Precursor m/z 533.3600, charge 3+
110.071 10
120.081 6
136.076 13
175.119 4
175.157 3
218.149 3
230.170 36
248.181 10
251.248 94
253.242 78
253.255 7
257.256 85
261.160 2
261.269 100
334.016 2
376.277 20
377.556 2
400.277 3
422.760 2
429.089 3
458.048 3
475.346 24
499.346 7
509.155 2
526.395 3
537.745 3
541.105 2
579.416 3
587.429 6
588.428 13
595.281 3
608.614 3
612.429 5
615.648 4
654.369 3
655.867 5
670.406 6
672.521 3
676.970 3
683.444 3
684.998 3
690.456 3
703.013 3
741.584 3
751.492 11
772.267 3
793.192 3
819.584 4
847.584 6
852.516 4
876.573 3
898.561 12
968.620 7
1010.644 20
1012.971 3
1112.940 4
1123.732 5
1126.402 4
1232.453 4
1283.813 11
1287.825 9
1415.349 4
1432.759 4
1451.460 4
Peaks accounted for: 376.277 = y(1) +K[TMT6plex], 475.346 = y(2) +V, 588.428 = y(3) +I, 751.492 = y(4) +Y, 898.561 = y(5) +F, 587.429 = b(1) +[TMT6plex]-K[TMT6plex], 847.584 = b(3) +LF, 1010.644 = b(4) +Y, 1123.732 = b(5) +I, 672.521 = a(2), 819.584 = a(3), 120.081 = F immonium, 136.076 = Y immonium, 230.170 = whole tag
Top candidate: [TMT6plex]-K[TMT6plex]LFYIVK[TMT6plex], probability 0.99
PTMs: a TMT 6/10/11-plex tag on the N-terminus, a TMT 6/10/11-plex tag on K1 and a TMT 6/10/11-plex tag on K7 | Chemical formula: C71[13C]12H135N12[15N]3O15 | Matched intensity: 25% | Backbone bonds with an ion: 6 of 6 | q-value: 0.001 | Protein's organism: Mytilus galloprovincialis | Neutral mass: 1597.058 Da | Order taken from the database: none

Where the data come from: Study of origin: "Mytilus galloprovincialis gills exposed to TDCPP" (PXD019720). The sample originates from Mytilus galloprovincialis. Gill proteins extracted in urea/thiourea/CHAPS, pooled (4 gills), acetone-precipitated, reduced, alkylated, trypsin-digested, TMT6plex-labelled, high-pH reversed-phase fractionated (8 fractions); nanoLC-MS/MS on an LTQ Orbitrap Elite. Digested with trypsin. Recorded on LTQ Orbitrap Elite.